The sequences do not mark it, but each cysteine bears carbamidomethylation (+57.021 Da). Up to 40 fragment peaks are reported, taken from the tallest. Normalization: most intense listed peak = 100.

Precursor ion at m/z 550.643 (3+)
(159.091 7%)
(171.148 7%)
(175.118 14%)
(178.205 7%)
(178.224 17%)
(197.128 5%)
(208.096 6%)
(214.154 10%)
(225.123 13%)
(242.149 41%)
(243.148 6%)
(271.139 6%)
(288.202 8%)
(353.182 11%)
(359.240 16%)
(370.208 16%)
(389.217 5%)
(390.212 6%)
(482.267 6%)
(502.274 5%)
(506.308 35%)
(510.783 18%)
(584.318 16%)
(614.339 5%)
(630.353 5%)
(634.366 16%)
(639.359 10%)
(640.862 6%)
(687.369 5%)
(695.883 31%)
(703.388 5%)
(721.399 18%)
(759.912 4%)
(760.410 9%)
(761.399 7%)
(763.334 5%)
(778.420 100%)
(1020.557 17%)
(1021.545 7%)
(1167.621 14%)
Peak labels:
778.420,y7
242.149,b2
506.308,y4
695.883,y11-H2O++
721.399,y6
510.783,y8++
1020.557,y8
359.240,y3
634.366,y5
584.318,y9++
370.208,b3
175.118,y1
1167.621,y9
225.123,b2-NH3
353.182,b3-NH3
214.154,a2
760.410,y7-H2O
288.202,y2
761.399,y7-NH3
390.212,internal FK(gg)
640.862,y10++
502.274,y8-NH3++
389.217,internal QLF
703.388,y6-H2O
759.912,y12-H2O++
Proposed sequence: LQQLFK(gg)GSQFAIR
Probability correct: 99%
Molecular formula: C75H120N22O20
Theoretical neutral mass: 1648.9049 Da
Matched intensity: 81%
Cleavages seen: 11 of 12
Organism: Homo sapiens
Stretches of unproven order: L1-Q2

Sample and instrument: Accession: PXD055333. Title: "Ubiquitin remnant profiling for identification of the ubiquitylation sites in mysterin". Source species: Homo sapiens. Sample details: strain: HEK293T; material: cells; genotype: mysterin RZ finger mutant (H4509A) overexpression; extract: K-ε-GG ubiquitin remnant peptide enrichment. Proteolytic enzyme: trypsin. How were the spectra acquired? On Orbitrap Fusion Lumos, using HCD.